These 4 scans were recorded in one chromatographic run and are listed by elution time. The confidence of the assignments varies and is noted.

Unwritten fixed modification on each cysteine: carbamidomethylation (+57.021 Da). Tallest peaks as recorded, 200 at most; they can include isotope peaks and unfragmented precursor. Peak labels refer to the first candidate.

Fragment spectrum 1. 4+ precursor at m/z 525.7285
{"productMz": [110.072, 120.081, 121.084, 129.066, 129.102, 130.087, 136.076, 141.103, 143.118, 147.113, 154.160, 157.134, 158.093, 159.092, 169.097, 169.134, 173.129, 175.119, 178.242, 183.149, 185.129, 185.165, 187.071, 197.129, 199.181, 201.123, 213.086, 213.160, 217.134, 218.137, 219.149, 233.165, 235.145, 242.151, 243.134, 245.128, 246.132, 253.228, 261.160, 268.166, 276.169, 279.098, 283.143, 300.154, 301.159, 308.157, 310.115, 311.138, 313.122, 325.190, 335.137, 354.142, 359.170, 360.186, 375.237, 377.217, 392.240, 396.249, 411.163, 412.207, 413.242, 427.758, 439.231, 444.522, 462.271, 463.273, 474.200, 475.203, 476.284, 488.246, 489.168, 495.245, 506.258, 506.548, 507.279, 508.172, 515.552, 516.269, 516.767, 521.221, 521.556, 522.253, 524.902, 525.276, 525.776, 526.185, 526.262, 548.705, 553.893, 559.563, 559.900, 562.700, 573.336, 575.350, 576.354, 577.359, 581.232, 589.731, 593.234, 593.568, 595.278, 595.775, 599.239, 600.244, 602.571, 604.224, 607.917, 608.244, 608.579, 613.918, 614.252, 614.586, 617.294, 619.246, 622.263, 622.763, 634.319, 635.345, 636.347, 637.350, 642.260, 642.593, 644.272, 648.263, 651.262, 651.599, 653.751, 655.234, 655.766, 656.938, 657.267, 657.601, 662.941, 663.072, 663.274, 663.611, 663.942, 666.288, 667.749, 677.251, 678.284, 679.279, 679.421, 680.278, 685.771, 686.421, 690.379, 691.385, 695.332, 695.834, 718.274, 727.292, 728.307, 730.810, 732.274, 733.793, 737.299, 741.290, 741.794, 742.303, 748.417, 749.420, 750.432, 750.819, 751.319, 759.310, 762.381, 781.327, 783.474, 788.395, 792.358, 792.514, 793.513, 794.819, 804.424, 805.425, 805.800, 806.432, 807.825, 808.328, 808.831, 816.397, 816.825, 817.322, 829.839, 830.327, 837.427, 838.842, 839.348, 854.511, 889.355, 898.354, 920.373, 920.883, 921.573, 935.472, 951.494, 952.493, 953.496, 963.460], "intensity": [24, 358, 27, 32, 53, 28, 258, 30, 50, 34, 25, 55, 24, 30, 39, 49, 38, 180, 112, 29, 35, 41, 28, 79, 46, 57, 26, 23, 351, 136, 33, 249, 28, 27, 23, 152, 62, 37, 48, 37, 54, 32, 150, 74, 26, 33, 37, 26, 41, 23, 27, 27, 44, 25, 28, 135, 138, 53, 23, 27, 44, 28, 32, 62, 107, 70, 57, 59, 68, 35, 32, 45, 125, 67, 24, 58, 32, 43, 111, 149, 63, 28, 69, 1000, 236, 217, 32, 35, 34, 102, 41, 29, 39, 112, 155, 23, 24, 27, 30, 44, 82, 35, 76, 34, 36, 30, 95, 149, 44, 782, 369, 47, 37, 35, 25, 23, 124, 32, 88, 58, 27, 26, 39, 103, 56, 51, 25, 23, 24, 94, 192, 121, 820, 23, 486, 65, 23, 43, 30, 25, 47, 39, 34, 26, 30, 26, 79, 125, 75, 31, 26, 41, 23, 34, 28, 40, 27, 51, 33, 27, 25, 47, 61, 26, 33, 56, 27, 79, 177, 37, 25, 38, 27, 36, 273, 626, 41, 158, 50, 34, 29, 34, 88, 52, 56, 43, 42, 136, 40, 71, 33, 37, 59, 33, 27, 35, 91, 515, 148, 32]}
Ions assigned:
120.081  Imm-F
121.084  Imm-F isotope
136.076  Imm-Y
158.093  y1-NH3
175.119  y1
233.165  a2
261.160  b2
276.169  y2
300.154  int EGL
301.159  int EGL isotope
360.186  y3-NH3
377.217  y3
488.246  y4-H2O
506.258  y4
521.221  prec-H2O⁴⁺
581.232  y9²⁺
617.294  y5-NH3
634.319  y5
666.288  y11²⁺
730.810  y12²⁺
762.381  y6
781.327  y13²⁺
829.839  y14-H2O²⁺
830.327  y14-NH3²⁺
838.842  y14²⁺
839.348  y14²⁺ isotope
920.373  y15²⁺
920.883  y15²⁺ isotope
Top hit: IFYDTEGLMETQQETTR, carrying a calcium ion in place of two protons (+37.947 Da) at an undetermined site
Probability: 75%
Neutral mass: 2098.885 Da

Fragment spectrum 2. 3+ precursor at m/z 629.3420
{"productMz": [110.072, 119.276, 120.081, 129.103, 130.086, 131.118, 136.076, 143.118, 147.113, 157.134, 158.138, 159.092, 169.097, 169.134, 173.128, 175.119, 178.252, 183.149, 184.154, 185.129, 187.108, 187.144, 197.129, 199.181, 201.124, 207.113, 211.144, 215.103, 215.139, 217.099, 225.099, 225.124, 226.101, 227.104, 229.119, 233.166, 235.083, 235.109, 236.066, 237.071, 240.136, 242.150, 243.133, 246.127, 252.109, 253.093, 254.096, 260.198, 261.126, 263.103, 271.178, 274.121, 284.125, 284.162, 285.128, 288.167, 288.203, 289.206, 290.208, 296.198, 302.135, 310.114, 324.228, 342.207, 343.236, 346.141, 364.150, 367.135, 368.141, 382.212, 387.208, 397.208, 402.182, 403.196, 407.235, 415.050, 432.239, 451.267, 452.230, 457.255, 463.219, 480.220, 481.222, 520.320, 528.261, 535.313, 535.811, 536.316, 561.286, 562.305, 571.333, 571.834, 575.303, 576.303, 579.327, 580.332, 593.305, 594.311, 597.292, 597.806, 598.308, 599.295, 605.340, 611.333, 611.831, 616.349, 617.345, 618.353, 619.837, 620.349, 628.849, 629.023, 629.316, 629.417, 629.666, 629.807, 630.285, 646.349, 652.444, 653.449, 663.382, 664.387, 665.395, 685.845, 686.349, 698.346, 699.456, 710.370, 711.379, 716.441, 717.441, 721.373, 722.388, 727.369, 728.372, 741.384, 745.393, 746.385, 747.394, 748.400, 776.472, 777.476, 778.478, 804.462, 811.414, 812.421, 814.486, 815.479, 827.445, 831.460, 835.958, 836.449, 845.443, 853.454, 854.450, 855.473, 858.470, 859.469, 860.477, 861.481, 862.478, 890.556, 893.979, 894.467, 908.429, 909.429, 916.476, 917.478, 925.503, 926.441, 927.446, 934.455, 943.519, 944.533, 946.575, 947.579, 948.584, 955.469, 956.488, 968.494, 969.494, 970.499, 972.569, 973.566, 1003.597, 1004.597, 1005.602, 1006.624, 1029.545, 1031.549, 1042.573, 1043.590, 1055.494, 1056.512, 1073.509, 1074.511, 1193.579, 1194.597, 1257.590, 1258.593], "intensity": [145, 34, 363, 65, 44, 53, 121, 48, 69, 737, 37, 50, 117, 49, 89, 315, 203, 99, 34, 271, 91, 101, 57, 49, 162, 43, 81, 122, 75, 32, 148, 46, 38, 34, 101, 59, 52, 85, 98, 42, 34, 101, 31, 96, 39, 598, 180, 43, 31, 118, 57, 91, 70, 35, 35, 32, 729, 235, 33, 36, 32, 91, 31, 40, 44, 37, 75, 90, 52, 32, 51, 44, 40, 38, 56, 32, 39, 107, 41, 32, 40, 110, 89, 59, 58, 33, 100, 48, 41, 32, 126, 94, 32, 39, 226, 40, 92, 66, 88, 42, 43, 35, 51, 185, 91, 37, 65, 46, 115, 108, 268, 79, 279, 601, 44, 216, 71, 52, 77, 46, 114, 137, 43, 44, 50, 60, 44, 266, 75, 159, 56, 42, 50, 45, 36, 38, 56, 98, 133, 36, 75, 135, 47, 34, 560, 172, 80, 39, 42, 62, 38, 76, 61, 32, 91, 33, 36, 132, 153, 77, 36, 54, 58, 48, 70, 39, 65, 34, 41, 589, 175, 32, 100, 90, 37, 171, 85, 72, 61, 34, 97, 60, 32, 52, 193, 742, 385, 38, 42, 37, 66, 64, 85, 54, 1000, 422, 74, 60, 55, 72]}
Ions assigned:
110.072  Imm-H
120.081  Imm-F
129.103  y1-H2O
130.086  y1-NH3
147.113  y1
187.108  a2
215.103  b2
260.198  y2
284.125  b3-H2O
302.135  b3
343.236  y3-CH4SO
407.235  y3
520.320  y4
605.340  y10²⁺
652.444  y6-CH4SO
653.449  y6-CH4SO isotope
716.441  y6
717.441  y6 isotope
827.445  y14-NH3²⁺
831.460  y7
835.958  y14²⁺
Top hit: VDSFLNHQIDPVLM[Oxidation]LK with an M+1 precursor
Probability: 40%
Other candidates: VDSFLN[Deamidated]HQIDPVLM[Oxidation]LK (20%)
Neutral mass: 1885.004 Da (M+1 peak)

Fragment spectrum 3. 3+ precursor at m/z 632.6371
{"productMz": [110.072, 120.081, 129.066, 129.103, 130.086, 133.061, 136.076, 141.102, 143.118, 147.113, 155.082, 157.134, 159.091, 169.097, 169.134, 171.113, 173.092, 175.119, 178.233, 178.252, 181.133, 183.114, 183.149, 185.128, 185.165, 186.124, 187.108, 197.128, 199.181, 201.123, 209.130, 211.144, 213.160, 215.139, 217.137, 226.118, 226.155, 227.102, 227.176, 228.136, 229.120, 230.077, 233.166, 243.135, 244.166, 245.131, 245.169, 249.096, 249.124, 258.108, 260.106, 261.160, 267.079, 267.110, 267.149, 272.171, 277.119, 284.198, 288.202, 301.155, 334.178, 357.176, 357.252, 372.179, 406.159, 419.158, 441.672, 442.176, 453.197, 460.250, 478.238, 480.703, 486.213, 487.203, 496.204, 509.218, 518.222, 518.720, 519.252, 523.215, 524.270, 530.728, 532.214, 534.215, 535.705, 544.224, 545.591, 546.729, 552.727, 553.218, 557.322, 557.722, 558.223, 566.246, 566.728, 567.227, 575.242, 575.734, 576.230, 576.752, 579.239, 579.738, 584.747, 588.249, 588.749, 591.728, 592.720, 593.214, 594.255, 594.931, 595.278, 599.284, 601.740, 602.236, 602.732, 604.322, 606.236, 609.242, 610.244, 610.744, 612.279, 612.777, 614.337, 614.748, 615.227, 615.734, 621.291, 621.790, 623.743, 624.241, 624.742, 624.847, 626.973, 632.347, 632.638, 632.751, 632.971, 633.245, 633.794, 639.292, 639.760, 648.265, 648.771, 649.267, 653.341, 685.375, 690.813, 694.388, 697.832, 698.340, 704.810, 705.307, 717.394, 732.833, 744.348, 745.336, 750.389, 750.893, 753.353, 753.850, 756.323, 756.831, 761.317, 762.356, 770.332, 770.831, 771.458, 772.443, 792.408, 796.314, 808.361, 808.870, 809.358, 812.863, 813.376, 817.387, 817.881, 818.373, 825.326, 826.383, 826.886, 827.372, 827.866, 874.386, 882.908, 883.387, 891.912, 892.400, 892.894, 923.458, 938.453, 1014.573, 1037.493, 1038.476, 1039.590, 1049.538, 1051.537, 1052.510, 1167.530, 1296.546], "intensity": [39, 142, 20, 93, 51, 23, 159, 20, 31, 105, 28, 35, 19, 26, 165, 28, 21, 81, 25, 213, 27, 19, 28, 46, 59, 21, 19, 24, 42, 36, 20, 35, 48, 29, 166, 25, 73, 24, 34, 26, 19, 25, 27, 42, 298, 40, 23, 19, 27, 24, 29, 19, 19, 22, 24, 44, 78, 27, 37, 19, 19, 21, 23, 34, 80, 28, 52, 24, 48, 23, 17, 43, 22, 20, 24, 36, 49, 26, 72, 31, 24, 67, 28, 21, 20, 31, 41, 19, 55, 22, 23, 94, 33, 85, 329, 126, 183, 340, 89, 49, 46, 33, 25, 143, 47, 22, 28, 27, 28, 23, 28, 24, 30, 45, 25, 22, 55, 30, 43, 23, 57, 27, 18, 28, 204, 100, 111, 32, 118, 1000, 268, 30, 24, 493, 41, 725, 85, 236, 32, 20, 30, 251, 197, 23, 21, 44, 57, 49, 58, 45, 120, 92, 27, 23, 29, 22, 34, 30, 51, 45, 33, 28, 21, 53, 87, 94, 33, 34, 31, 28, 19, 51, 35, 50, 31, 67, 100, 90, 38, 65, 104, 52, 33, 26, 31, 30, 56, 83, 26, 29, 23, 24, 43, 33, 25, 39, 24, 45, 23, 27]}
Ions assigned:
129.103  y1-H2O
130.086  y1-NH3
147.113  y1
217.137  a2
226.155  y2-H2O
244.166  y2
245.131  b2
245.169  y2 isotope
357.252  y3
632.638  prec³⁺
632.971  prec³⁺ isotope
639.292  y13-H2O²⁺
697.832  y14²⁺
698.340  y14²⁺ isotope
753.353  y15-H2O²⁺
753.850  y15-H2O²⁺ isotope
762.356  y15²⁺
817.387  y16-H2O²⁺
817.881  y16-NH3²⁺
826.383  y16²⁺
826.886  y16²⁺ isotope
882.908  y17-H2O²⁺
883.387  y17-NH3²⁺
891.912  y17²⁺
1014.573  y10
1167.530  y11
Top hit: LMQEVGADAGGIDLMLPK plus a calcium ion in place of two protons (+37.947 Da), site not determined
Probability: 40%
Neutral mass: 1894.889 Da

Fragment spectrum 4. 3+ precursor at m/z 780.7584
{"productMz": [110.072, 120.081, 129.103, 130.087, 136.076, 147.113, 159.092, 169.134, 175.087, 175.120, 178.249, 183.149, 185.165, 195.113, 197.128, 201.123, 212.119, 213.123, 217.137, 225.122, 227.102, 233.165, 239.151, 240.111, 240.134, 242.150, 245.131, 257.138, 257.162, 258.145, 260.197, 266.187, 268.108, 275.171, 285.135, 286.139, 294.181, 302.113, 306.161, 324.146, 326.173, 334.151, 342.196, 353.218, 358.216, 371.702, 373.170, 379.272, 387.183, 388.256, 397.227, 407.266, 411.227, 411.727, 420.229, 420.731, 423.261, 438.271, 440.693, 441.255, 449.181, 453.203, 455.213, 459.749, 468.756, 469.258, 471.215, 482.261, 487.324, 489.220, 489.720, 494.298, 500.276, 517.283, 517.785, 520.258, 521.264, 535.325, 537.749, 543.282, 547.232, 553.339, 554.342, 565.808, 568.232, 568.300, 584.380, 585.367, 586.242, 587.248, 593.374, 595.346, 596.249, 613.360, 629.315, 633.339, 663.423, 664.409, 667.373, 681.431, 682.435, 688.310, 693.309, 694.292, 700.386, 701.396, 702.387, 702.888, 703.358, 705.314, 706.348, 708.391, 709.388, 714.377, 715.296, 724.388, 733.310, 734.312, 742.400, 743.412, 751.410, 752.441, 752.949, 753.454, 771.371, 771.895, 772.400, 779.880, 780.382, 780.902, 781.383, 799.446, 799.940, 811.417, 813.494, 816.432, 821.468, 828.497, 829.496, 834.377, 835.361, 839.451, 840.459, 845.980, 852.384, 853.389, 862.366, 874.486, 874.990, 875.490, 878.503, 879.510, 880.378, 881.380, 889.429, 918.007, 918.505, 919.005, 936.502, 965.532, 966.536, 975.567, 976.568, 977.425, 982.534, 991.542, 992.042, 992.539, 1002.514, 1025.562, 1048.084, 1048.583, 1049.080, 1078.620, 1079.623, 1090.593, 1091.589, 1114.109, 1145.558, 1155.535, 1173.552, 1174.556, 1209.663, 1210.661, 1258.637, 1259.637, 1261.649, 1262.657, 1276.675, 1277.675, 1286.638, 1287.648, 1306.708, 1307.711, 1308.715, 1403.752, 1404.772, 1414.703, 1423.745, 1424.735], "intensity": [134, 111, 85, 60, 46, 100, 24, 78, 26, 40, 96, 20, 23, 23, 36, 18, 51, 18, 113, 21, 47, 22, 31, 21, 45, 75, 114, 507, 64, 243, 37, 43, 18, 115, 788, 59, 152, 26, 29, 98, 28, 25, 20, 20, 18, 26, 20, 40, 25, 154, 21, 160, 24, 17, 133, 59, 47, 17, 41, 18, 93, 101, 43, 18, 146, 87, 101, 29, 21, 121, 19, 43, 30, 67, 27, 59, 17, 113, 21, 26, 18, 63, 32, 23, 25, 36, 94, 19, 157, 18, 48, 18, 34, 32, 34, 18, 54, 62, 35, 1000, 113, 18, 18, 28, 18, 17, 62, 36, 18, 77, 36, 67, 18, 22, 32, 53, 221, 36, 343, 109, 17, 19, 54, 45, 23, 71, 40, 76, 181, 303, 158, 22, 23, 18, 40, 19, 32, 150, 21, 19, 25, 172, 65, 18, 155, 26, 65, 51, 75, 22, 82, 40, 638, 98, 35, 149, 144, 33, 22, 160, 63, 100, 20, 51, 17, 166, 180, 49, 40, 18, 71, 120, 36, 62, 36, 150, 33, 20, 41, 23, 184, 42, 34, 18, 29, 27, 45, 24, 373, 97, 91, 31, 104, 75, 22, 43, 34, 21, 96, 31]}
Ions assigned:
129.103  y1-H2O
130.087  y1-NH3
136.076  Imm-Y
147.113  y1
183.149  a2
260.197  y2
294.181  b3-H2O
423.261  y3
482.261  b5-H2O
494.298  y4
500.276  b5
593.374  y5
595.346  b6-H2O
613.360  b6
702.387  y13²⁺
702.888  y13²⁺ isotope
708.391  y6
709.388  y6 isotope
724.388  b7-H2O
742.400  b7
799.446  y15²⁺
821.468  y7
839.451  b8
840.459  b8 isotope
878.503  y8
879.510  y8 isotope
936.502  b9
965.532  y9
966.536  y9 isotope
1078.620  y10
1079.623  y10 isotope
1209.663  y11
1210.661  y11 isotope
1261.649  b12
1262.657  b12 isotope
1306.708  y12
1307.711  y12 isotope
1308.715  y12 2nd isotope
1403.752  y13
Top hit: LPTTSIEPPPPMISGIDVAYLK with an M+1 precursor
Probability: 99%
Modified residues: none | Formula: C108H175N23O32S | Neutral mass: 2339.253 Da (M+1 peak) | Residues the ladder does not order: L1-S5

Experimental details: The sample was obtained from Moorella thermoacetica ATCC 39073. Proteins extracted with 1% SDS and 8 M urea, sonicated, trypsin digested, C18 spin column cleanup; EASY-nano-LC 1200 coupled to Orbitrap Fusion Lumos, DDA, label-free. Conditions of this sample: strain: ATCC 39073. Proteins were digested with trypsin. How were the spectra acquired? On Orbitrap Fusion Lumos, using HCD.